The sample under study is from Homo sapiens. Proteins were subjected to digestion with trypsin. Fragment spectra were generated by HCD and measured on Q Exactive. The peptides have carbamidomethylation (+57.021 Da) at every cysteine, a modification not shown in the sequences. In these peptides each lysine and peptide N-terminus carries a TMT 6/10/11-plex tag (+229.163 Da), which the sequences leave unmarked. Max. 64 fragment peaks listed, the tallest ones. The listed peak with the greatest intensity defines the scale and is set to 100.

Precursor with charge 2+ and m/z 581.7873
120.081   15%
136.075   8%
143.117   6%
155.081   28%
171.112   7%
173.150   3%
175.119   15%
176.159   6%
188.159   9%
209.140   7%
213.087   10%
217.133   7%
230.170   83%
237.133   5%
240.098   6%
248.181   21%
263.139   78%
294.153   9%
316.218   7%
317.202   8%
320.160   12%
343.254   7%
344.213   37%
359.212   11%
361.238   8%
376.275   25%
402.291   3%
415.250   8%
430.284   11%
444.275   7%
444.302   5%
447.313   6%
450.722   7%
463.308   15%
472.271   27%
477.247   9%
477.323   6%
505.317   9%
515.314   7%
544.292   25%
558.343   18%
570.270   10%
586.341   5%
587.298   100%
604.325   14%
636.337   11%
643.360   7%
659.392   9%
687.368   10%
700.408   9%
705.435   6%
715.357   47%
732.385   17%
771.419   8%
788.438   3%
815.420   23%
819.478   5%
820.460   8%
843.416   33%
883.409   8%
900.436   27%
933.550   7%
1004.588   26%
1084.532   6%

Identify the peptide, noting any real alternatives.
NQDQQGPF (very high, 99%)

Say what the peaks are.
immonium F = 120.081 | internal GP = 155.081 | tag ion = 230.170 | y2 = 263.139 | a1 = 316.218 | y3 = 320.160 | b1 = 344.213 | a2 = 444.275 | b2 = 472.271 | b3-NH3 = 570.270 | b3 = 587.298 | b4 = 715.357 | a5 = 815.420 | b5 = 843.416 | b6-NH3 = 883.409 | b6 = 900.436

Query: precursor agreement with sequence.
Against the calculated m/z of 581.7881, the error is -1.5 ppm.

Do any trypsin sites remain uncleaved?
No.